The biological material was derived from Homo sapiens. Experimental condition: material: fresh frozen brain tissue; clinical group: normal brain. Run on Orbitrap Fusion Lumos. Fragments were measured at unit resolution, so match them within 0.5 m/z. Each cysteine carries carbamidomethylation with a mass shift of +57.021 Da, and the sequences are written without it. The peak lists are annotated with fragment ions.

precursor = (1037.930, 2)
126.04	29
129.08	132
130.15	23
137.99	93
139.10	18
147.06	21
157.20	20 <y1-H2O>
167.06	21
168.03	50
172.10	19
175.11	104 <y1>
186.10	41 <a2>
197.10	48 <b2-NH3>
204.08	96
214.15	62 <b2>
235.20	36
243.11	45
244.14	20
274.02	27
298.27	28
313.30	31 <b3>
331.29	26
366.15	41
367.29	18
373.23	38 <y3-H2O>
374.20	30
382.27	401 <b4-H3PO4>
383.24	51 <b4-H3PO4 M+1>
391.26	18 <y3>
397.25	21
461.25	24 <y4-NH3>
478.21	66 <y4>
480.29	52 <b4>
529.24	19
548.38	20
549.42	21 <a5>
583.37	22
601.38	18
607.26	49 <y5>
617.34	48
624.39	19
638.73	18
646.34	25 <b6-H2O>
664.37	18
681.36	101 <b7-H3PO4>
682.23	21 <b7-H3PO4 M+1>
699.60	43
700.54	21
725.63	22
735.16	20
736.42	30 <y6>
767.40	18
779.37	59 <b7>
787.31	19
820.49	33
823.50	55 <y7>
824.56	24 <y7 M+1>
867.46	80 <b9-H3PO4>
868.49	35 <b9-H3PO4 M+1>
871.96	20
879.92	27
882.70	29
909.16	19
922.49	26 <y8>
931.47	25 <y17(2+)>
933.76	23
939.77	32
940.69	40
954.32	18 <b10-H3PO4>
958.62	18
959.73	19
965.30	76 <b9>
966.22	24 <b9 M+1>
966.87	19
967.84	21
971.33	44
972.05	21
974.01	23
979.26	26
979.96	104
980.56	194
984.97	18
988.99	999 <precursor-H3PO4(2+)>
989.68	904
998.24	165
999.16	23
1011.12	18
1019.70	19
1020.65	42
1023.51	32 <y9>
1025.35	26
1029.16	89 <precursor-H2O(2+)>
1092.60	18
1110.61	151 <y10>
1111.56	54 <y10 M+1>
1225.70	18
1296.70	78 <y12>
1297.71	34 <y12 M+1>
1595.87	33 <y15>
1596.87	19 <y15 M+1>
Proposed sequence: GRVS(+79.97)PSDADSTVSEESSER (99%)
Chemical formula: C77H128N25O40P; Calculated monoisotopic mass: 2073.8488 Da; Matched intensity: 50%; Backbone bonds with an ion: 13 of 18; Protein: UPF0606 protein KIAA1549 (KIAA1549, Q9HCM3); Location: 1409-1427; Neutral mass: 2073.845 Da; Order taken from the database: G1-R2, P5-D7, A8-D9, S17-E18